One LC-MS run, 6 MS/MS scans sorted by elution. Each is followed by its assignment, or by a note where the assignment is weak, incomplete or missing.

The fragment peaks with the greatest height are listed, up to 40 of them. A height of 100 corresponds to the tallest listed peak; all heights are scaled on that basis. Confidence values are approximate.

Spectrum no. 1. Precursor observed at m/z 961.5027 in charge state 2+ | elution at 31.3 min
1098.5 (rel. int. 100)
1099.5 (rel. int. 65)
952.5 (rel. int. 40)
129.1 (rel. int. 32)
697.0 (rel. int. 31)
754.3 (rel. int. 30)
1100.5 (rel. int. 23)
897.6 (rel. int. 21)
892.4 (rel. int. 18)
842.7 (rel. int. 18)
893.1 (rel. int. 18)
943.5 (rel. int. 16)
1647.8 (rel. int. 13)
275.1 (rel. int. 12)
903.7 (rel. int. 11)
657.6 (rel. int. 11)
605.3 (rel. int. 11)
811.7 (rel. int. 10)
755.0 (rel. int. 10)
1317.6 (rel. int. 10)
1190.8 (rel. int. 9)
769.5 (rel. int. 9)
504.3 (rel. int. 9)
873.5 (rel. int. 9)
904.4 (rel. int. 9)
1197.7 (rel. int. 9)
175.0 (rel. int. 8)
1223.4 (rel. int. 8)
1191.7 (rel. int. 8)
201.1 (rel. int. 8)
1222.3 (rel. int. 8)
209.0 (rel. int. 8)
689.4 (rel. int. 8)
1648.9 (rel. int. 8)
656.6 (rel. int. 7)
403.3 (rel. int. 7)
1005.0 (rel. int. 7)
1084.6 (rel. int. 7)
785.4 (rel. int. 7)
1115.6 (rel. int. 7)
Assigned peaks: {"275.1": "y2", "403.3": "y4", "504.3": "y5", "605.3": "y6", "697.0": "y13(2+)", "754.3": "y14(2+)", "904.4": "y17(2+)", "1317.6": "b12", "1647.8": "b16", "129.1": "y1-H2O", "201.1": "a2", "952.5": "precursor-H2O(2+)", "1648.9": "b16 isotope"}
Peptide call: DLAN[+0.9840]DGYRAIQVTTGAKK
Confidence in the match: fair
Alternatives: DLANDGYRAIQ[+0.9840]VTTGAKK - speculative

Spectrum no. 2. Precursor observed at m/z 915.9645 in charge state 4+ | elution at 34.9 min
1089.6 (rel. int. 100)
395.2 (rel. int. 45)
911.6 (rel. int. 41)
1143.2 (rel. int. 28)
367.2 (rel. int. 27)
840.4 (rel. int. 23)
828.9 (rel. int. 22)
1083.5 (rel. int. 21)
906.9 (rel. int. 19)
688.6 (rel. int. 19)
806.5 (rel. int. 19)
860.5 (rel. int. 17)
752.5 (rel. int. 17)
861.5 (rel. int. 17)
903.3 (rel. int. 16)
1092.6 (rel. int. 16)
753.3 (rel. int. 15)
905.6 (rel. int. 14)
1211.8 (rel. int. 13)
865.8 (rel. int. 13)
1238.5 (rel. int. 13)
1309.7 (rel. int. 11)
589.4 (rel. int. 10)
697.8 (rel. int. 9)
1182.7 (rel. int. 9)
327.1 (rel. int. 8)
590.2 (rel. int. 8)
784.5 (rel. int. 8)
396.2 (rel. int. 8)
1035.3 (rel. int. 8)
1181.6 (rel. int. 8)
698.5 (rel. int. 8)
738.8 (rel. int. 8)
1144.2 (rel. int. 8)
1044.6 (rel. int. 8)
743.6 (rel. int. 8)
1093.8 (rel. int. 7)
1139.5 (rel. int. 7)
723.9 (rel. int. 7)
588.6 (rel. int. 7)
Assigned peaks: {"840.4": "y8", "1181.6": "y11", "1309.7": "y12", "723.9": "y13(2+)", "1035.3": "y18(2+)", "1092.6": "y19(2+)", "1143.2": "y20(2+)", "1211.8": "y21(2+)", "1089.6": "y29(3+)", "395.2": "b4", "1139.5": "b11", "1238.5": "b12", "688.6": "b13(2+)", "784.5": "b21(3+)", "865.8": "b23(3+)", "903.3": "b24(3+)", "367.2": "a4", "396.2": "b4 isotope"}
Peptide call: LSGHPEFEAGNVHTDFIPQHHKDLLPSHSTIAK at M+1
Confidence in the match: good

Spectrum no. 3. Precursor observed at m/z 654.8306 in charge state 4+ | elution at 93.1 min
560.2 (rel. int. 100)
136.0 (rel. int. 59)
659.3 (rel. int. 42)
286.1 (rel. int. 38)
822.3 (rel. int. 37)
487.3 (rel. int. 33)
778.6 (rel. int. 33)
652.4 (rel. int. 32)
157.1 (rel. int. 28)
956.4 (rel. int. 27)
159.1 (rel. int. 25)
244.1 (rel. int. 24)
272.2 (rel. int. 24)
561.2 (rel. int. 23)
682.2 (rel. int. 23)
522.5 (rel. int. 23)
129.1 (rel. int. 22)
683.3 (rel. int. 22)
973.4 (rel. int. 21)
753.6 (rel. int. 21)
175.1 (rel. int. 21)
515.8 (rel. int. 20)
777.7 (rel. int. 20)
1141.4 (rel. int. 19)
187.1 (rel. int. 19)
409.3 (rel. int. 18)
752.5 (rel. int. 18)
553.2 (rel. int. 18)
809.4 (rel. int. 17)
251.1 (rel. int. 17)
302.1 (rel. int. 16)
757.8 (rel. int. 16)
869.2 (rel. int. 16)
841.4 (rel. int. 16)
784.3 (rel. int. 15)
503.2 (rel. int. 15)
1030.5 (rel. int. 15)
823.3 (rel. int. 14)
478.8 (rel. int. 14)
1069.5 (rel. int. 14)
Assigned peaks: {"175.1": "y1", "272.2": "y2", "409.3": "y3", "784.3": "y6", "841.4": "y7", "956.4": "y8", "478.8": "y8(2+)", "1069.5": "y9", "869.2": "y15(2+)", "973.4": "y17(2+)", "682.2": "y18(3+)", "777.7": "y21(3+)", "187.1": "b2", "286.1": "b3", "157.1": "y1-H2O", "652.4": "y5-NH3", "159.1": "a2"}
Peptide call: [+27.9949]-SAVASEVAHQLHAAFLDGDFLHPR
Confidence in the match: tentative
Alternatives: S[+27.9949]AVASEVAHQLHAAFLDGDFLHPR - speculative

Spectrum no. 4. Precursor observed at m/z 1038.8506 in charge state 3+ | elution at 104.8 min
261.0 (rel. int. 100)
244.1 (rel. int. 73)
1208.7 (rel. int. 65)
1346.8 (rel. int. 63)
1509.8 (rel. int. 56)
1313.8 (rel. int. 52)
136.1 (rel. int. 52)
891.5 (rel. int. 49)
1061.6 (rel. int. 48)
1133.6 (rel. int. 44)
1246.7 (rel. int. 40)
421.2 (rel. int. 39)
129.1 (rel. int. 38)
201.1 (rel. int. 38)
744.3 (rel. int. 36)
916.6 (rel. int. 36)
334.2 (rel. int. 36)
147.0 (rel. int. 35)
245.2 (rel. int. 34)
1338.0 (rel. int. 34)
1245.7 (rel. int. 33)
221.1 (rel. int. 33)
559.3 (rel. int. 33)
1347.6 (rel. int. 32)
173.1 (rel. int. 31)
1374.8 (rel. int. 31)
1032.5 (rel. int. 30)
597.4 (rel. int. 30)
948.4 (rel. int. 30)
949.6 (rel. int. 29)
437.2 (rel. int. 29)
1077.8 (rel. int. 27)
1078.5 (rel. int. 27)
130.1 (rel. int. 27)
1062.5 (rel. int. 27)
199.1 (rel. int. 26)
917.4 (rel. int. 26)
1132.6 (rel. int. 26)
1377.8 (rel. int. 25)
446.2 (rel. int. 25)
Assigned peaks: {"147.0": "y1", "261.0": "y2", "136.1": "b2(2+)", "597.4": "b5", "744.3": "b6", "891.5": "b7", "446.2": "b7(2+)", "948.4": "b8", "1061.6": "b9", "1208.7": "b10", "1077.8": "b18(2+)", "1313.8": "b22(2+)", "1377.8": "b23(2+)", "437.2": "b7-H2O(2+)", "129.1": "a1", "1032.5": "precursor-H2O(3+)", "1062.5": "b9 isotope"}
Peptide call: RIQQAFFGLFTGETEDKWGWLDQVNQ at M+1
Confidence in the match: good

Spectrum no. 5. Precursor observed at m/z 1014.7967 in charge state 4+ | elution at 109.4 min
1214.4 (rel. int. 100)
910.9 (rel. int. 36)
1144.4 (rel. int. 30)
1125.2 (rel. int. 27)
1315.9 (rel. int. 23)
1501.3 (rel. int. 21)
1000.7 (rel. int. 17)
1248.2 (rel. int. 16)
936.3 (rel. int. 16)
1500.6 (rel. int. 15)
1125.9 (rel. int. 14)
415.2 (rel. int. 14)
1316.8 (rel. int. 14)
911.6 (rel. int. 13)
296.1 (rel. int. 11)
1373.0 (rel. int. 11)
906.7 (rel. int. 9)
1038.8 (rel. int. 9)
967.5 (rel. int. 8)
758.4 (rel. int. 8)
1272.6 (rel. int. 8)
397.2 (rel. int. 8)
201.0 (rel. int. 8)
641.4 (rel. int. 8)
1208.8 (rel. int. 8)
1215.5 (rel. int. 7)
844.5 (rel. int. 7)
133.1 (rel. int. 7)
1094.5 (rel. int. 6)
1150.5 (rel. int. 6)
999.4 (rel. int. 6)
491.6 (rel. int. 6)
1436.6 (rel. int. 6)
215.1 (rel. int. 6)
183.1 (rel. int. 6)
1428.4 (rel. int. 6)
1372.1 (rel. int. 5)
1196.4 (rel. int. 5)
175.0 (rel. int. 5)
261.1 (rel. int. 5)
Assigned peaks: {"175.0": "y1", "758.4": "y6", "999.4": "y8", "1150.5": "y19(2+)", "1272.6": "y22(2+)", "1315.9": "y23(2+)", "1372.1": "y24(2+)", "1436.6": "y25(2+)", "1000.7": "y27(3+)", "1125.2": "y30(3+)", "1144.4": "y31(3+)", "1214.4": "y33(3+)", "201.0": "b2", "415.2": "b4", "183.1": "b2-H2O", "296.1": "b3-H2O", "397.2": "b4-H2O", "1500.6": "y27(2+) or y12-NH3"}
Peptide call: LSITPLGPYIGAQISGADLTRPLSDNQFEQLYHAVLR at M+2
Confidence in the match: fair
Alternatives: LSITPLGPYIGAQISGADLTRPLSDN[+0.9840]QFEQLYHAVLR at M+1 - speculative

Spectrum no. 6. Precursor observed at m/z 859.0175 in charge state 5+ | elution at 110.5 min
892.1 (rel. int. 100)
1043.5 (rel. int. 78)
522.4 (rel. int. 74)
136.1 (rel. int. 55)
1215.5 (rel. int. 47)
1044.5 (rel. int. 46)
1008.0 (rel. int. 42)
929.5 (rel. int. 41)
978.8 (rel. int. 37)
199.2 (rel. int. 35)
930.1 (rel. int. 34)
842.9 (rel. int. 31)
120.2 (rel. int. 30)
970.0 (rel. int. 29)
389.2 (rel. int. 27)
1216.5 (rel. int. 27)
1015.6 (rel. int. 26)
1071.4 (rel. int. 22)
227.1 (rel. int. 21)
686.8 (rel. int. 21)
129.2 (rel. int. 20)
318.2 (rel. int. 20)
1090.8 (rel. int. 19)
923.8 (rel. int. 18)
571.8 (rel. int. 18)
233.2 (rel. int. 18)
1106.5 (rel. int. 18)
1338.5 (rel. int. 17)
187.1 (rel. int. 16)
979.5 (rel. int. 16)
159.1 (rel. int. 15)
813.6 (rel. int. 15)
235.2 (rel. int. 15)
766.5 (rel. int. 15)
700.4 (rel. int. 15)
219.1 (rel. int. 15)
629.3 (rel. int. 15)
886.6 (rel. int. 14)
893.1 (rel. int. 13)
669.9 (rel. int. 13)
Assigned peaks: {"1043.5": "y8", "522.4": "y8(2+)", "571.8": "y9(2+)", "629.3": "y10(2+)", "686.8": "y11(2+)", "842.9": "y23(3+)", "892.1": "y24(3+)", "227.1": "b2", "1215.5": "b22(2+)", "199.2": "a2", "929.5": "y25(3+) or y7-NH3", "978.8": "y26(3+) or y17(2+)", "1106.5": "b10 or y20(2+)", "120.2": "imm(F)", "136.1": "imm(Y)", "1044.5": "y8 isotope"}
Peptide call: LIADVNFDMSYSFIFSARPGTPAADMVDDVPEEEKKQR at M+2
Confidence in the match: fair
Alternatives: LIADVN[+0.9840]FDMSYSFIFSARPGTPAADMVDDVPEEEKKQR at M+1 - speculative

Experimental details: Digestion of the proteins employed trypsin. Instrument: Orbitrap Fusion; fragmentation: HCD. Expect fragment mass errors of up to 0.5 m/z.